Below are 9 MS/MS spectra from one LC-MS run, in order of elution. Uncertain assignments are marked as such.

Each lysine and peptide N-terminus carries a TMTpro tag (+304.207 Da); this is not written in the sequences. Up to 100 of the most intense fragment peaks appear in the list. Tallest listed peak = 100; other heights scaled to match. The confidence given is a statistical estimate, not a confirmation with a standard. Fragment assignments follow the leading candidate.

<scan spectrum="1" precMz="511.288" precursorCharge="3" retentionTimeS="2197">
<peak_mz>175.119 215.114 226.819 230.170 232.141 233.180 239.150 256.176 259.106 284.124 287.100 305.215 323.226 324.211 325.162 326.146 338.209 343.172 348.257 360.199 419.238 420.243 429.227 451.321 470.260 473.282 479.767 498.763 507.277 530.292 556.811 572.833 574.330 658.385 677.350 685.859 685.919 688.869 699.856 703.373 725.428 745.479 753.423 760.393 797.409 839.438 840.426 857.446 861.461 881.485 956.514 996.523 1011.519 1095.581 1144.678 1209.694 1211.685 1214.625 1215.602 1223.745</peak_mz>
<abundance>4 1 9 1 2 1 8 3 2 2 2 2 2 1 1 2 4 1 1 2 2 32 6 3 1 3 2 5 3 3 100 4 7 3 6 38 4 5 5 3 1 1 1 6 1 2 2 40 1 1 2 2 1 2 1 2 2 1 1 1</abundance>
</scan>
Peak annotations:
m/z 175.119: y1 +R
m/z 232.141: y2 +G
m/z 360.199: y3 +Q
m/z 473.282: y4 +L
m/z 574.330: y5 +T
m/z 703.373: y6 +E
m/z 760.393: y7 +G
m/z 857.446: y8 +P
m/z 429.227: y8++
m/z 507.277: y9++ +R
m/z 556.811: y10++ +V
m/z 420.243: b1 +D
m/z 338.209: b3++ +VR
m/z 479.767: b6++ +PGE
m/z 530.292: b7++ +T
m/z 215.114: y2-NH3
m/z 343.172: y3-NH3
m/z 839.438: y8-H2O
m/z 840.426: y8-NH3
m/z 996.523: y9-NH3
m/z 498.763: y9-NH3++
m/z 1095.581: y10-NH3
m/z 658.385: b3-NH3
m/z 256.176: VR internal
m/z 284.124: PGE internal
m/z 305.215: intact tag
Call: DVRPGETLQGR
Chance of being right: 0.50
Also possible: DVRPGETIQGR (prob. 0.50)
Observed mass: 1530.842 Da

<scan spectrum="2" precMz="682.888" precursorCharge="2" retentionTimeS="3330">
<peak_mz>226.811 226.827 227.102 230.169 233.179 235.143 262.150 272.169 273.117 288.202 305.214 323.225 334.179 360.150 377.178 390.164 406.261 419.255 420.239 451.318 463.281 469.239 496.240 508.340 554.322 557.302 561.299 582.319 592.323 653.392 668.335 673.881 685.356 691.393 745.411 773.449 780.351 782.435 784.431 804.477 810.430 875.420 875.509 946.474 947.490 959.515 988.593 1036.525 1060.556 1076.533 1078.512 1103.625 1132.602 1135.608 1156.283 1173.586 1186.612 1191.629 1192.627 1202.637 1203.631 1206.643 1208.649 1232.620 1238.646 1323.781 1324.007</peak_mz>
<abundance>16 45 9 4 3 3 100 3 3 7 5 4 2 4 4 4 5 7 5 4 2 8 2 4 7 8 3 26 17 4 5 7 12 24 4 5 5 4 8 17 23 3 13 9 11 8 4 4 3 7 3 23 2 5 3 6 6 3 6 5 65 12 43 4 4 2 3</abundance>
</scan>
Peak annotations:
m/z 262.150: y2 +SR
m/z 377.178: y3 +D
m/z 561.299: y5 +AL
m/z 773.449: y7 +VI
m/z 959.515: y9 +GE
m/z 406.261: b1 +T
m/z 463.281: b2 +G
m/z 592.323: b3 +E
m/z 691.393: b4 +V
m/z 804.477: b5 +I
m/z 875.509: b6 +A
m/z 988.593: b7 +L
m/z 1103.625: b8 +D
m/z 360.150: y3-NH3
m/z 673.881: precursor-H2O++
m/z 305.214: intact tag
Call: TGEVIALDSR
Chance of being right: 0.99
Explained intensity: 35% | Species: Bdellovibrio bacteriovorus | Observed mass: 1363.761 Da

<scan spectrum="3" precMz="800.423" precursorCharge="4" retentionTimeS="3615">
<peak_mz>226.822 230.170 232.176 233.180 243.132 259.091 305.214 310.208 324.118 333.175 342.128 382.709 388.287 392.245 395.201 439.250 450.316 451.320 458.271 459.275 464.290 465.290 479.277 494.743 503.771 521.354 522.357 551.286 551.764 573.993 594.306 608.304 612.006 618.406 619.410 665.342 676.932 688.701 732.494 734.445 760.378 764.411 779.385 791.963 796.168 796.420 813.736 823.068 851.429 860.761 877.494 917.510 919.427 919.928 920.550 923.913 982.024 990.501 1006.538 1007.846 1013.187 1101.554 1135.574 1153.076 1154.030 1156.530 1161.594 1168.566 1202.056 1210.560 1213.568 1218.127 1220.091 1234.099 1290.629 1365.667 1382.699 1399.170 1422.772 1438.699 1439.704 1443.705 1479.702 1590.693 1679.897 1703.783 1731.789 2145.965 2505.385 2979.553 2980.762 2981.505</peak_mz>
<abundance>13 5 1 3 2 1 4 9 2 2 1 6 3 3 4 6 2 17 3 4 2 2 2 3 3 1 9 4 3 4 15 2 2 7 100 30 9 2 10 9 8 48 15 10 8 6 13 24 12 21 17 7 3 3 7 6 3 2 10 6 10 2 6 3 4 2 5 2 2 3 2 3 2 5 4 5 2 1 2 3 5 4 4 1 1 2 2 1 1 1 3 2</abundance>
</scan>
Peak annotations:
m/z 451.320: y1 +K
m/z 522.357: y2 +A
m/z 619.410: y3 +P
m/z 310.208: y3++
m/z 732.494: y4 +I
m/z 920.550: y6 +GM
m/z 676.932: y7++ +K
m/z 734.445: y8++ +D
m/z 791.963: y9++ +D
m/z 573.993: y10+++ +H
m/z 917.510: y11++ +N
m/z 612.006: y11+++
m/z 982.024: y12++ +E
m/z 688.701: y13+++ +T
m/z 1161.594: y15++ +EE
m/z 1218.127: y16++ +I
m/z 392.245: b1 +S
m/z 479.277: b2 +S
m/z 594.306: b3 +D
m/z 665.342: b4 +A
m/z 764.411: b5 +V
m/z 877.494: b6 +I
m/z 1006.538: b7 +E
m/z 1135.574: b8 +E
m/z 1365.667: b10 +TE
m/z 1479.702: b11 +N
m/z 1731.789: b13 +HD
m/z 923.913: b14++ +D
m/z 760.378: b15+++ +K
m/z 1168.566: b16++ +G
m/z 779.385: b16+++
m/z 1234.099: b17++ +M
m/z 823.068: b17+++
m/z 1290.629: b18++ +I
m/z 860.761: b18+++
m/z 1153.076: y15-NH3++
m/z 796.168: precursor-NH3++++
m/z 243.132: IE internal
m/z 259.091: EE internal
m/z 305.214: intact tag
m/z 796.420: precursor-NH3++++ 13C
Call: SSDAVIEETENHDDKGMIPAK
Chance of being right: 0.99
Explained intensity: 72% | Species: Bdellovibrio bacteriovorus | Observed mass: 3197.663 Da

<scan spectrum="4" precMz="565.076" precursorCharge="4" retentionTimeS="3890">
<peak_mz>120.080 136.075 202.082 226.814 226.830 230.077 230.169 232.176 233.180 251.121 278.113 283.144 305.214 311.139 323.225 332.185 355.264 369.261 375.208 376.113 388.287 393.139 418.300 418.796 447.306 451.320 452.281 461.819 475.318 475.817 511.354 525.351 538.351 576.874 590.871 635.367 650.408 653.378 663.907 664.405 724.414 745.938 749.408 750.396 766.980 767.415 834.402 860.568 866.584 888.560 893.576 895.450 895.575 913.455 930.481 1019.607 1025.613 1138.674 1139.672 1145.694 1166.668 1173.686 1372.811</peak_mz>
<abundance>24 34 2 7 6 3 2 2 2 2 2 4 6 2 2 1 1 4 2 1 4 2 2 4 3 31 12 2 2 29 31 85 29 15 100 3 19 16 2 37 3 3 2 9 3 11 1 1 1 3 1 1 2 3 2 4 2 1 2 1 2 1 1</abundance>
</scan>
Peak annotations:
m/z 451.320: y1 +K
m/z 538.351: y2 +S
m/z 653.378: y3 +D
m/z 767.415: y4 +N
m/z 930.481: y5 +Y
m/z 369.261: b1++ +K
m/z 418.796: b2++ +V
m/z 447.306: b3++ +G
m/z 475.817: b4++ +G
m/z 525.351: b5++ +V
m/z 590.871: b6++ +M
m/z 664.405: b7++ +F
m/z 745.938: b8++ +Y
m/z 635.367: y3-H2O
m/z 749.408: y4-H2O
m/z 750.396: y4-NH3
m/z 375.208: y4-H2O++
m/z 913.455: y5-NH3
m/z 202.082: ND-CO internal
m/z 230.077: ND internal
m/z 278.113: YN internal
m/z 283.144: FY-CO internal
m/z 311.139: FY internal
m/z 393.139: YND internal
m/z 120.080: immonium F
m/z 136.075: immonium Y
m/z 305.214: intact tag
Call: KVGGVMFYNDSK
Chance of being right: 0.99
Explained intensity: 75% | Species: Bdellovibrio bacteriovorus | Observed mass: 2256.275 Da

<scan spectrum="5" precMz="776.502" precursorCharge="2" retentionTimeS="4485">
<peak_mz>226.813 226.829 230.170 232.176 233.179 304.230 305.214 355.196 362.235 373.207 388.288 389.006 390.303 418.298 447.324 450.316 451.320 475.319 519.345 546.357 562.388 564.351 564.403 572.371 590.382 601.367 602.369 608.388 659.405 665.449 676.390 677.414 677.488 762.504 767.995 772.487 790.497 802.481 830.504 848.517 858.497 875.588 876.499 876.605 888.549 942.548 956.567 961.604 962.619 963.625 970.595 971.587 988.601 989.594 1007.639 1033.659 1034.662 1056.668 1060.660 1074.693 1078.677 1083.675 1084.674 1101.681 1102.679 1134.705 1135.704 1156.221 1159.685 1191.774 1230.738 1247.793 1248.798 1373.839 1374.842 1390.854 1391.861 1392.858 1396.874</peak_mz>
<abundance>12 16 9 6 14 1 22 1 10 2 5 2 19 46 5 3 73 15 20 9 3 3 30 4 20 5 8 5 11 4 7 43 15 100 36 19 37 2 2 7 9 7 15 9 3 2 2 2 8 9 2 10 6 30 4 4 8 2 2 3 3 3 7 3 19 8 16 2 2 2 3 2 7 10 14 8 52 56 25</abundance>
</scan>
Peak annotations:
m/z 451.320: y1 +K
m/z 564.403: y2 +I
m/z 665.449: y3 +T
m/z 762.504: y4 +P
m/z 875.588: y5 +L
m/z 962.619: y6 +S
m/z 1033.659: y7 +A
m/z 1134.705: y8 +T
m/z 418.298: b1 +I
m/z 519.345: b2 +T
m/z 590.382: b3 +A
m/z 677.414: b4 +S
m/z 790.497: b5 +L
m/z 988.601: b7 +PT
m/z 1101.681: b8 +I
m/z 572.371: b3-H2O
m/z 659.405: b4-H2O
m/z 772.487: b5-H2O
m/z 970.595: b7-H2O
m/z 1083.675: b8-H2O
m/z 390.303: a1
m/z 562.388: a3
m/z 373.207: TASL internal
m/z 305.214: intact tag
m/z 963.625: y6 13C
Call: ITASLPTIK
Chance of being right: 0.99
Explained intensity: 49% | Species: Bdellovibrio bacteriovorus | Observed mass: 1550.989 Da

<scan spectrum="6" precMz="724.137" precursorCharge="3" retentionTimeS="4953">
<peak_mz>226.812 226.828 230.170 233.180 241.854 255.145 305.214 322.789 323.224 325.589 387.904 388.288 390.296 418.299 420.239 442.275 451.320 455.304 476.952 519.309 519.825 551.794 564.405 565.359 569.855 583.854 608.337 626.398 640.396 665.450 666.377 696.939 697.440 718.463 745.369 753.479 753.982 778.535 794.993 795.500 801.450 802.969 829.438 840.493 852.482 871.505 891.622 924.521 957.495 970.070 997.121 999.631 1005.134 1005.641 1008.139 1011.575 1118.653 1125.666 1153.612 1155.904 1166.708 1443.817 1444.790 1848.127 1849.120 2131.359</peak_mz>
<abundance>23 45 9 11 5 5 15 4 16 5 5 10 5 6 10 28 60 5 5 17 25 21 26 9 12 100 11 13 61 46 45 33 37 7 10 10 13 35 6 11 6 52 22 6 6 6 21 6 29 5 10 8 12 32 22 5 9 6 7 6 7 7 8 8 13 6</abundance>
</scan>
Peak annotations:
m/z 451.320: y1 +K
m/z 564.405: y2 +L
m/z 665.450: y3 +T
m/z 778.535: y4 +L
m/z 891.622: y5 +I
m/z 455.304: b3++ +KTA
m/z 519.825: b4++ +E
m/z 1166.708: b5 +Q
m/z 583.854: b5++
m/z 640.396: b6++ +I
m/z 696.939: b7++ +I
m/z 753.479: b8++ +L
m/z 794.993: b9-H2O++
m/z 718.463: precursor-NH3+++
m/z 305.214: intact tag
m/z 697.440: b7++ 13C
m/z 753.982: b8++ 13C
Call: KTAEQIILTLK
Chance of being right: 0.99
Explained intensity: 44% | Species: Bdellovibrio bacteriovorus | Observed mass: 2169.389 Da

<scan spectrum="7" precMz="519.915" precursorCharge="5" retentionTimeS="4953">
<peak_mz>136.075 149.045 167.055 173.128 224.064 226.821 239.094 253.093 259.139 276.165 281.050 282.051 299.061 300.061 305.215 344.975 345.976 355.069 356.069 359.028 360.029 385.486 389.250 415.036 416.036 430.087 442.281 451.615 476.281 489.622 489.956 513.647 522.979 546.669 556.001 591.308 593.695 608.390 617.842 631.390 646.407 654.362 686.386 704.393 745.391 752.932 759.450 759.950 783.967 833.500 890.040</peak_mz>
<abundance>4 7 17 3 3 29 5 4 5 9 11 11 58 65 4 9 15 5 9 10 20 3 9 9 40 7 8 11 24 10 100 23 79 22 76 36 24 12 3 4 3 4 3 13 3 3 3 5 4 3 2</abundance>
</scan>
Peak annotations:
m/z 276.165: y2 +TR
m/z 389.250: y3 +I
m/z 476.281: y4 +S
m/z 591.308: y5 +D
m/z 704.393: y6 +L
m/z 646.407: b3 +LVE
m/z 608.390: b5++ +HK
m/z 451.615: b6+++ +H
m/z 489.956: b7+++ +D
m/z 783.967: b8++ +V
m/z 522.979: b8+++
m/z 833.500: b9++ +V
m/z 556.001: b9+++
m/z 890.040: b10++ +I
m/z 593.695: b10+++
m/z 631.390: b11+++ +L
m/z 259.139: y2-NH3
m/z 686.386: y6-H2O
m/z 253.093: HD internal
m/z 305.215: intact tag
Call: LVEHKHDVVILLDSITR
Chance of being right: 0.99
Explained intensity: 50% | Species: Bdellovibrio bacteriovorus | Observed mass: 2594.539 Da

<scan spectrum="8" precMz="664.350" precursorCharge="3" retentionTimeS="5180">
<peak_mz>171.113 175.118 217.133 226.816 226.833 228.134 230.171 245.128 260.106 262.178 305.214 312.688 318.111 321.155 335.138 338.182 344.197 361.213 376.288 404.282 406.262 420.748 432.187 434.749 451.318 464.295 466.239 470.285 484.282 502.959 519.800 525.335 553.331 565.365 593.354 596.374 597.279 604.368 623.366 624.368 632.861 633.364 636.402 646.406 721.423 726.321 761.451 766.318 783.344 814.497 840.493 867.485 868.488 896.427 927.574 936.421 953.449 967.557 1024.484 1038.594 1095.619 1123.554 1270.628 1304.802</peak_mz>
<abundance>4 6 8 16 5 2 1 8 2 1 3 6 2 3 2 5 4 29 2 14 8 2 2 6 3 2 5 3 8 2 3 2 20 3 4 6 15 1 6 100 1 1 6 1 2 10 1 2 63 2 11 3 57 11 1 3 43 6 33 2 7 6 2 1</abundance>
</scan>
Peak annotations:
m/z 175.118: y1 +R
m/z 338.182: y2 +Y
m/z 466.239: y3 +Q
m/z 597.279: y4 +M
m/z 726.321: y5 +E
m/z 783.344: y6 +G
m/z 896.427: y7 +I
m/z 953.449: y8 +G
m/z 1024.484: y9 +A
m/z 1123.554: y10 +V
m/z 1270.628: y11 +F
m/z 406.262: b1 +T
m/z 553.331: b2 +F
m/z 624.368: b3 +A
m/z 721.423: b4 +P
m/z 868.488: b5 +F
m/z 967.557: b6 +V
m/z 1038.594: b7 +A
m/z 1095.619: b8 +G
m/z 321.155: y2-NH3
m/z 766.318: y6-NH3
m/z 936.421: y8-NH3
m/z 525.335: a2
m/z 596.374: a3
m/z 840.493: a5
m/z 171.113: VA internal
m/z 217.133: PF-CO internal
m/z 228.134: VAG internal
m/z 245.128: PF internal
m/z 260.106: MQ internal
m/z 318.111: GEM internal
m/z 344.197: PFV internal
m/z 305.214: intact tag
Call: TFAPFVAGIGEMQYR
Chance of being right: 0.99
Explained intensity: 77% | Species: Bdellovibrio bacteriovorus | Observed mass: 1990.028 Da

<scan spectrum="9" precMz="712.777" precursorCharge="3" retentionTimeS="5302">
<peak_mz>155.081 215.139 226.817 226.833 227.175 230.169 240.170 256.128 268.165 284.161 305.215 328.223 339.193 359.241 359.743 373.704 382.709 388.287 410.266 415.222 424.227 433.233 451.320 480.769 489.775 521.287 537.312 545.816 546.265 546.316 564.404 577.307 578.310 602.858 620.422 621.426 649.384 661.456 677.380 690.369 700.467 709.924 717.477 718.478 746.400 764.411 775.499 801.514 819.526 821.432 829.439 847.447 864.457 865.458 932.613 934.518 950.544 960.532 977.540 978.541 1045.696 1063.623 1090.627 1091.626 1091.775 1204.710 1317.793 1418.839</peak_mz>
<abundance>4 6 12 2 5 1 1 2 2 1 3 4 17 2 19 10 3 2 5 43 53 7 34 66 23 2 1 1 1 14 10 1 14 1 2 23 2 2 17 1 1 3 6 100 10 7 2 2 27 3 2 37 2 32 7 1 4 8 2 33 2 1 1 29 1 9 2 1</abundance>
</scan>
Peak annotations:
m/z 451.320: y1 +K
m/z 564.404: y2 +I
m/z 621.426: y3 +G
m/z 718.478: y4 +P
m/z 359.743: y4++
m/z 819.526: y5 +T
m/z 410.266: y5++
m/z 932.613: y6 +I
m/z 1045.696: y7 +L
m/z 521.287: b2 +DT
m/z 578.310: b3 +G
m/z 677.380: b4 +V
m/z 764.411: b5 +S
m/z 865.458: b6 +T
m/z 978.541: b7 +L
m/z 1091.626: b8 +L
m/z 1204.710: b9 +L
m/z 1317.793: b10 +I
m/z 1418.839: b11 +T
m/z 700.467: y4-H2O
m/z 801.514: y5-H2O
m/z 746.400: b5-H2O
m/z 847.447: b6-H2O
m/z 960.532: b7-H2O
m/z 649.384: a4
m/z 950.544: a7
m/z 155.081: PG internal
m/z 215.139: TL internal
m/z 227.175: LL internal
m/z 256.128: TPG internal
m/z 268.165: PGI internal
m/z 328.223: TLL internal
m/z 305.215: intact tag
Call: DTGVSTLLLITPGIK
Chance of being right: 0.99
Explained intensity: 61% | Species: Bdellovibrio bacteriovorus | Observed mass: 2135.309 Da

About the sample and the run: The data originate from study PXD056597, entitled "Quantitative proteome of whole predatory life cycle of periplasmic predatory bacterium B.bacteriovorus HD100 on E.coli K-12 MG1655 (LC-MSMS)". This sample is of Bdellovibrio bacteriovorus HD100 origin. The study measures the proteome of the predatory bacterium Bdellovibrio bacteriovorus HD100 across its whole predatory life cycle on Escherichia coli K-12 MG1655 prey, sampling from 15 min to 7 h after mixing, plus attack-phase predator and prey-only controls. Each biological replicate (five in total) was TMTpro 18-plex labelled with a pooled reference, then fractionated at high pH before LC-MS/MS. Conditions of this sample: strain: HD100 and K-12 MG1655; material: cell pellet; genotype: wild type; medium: Ca/HEPES buffer. The proteins had been digested by trypsin. Instrument: Orbitrap Fusion Lumos.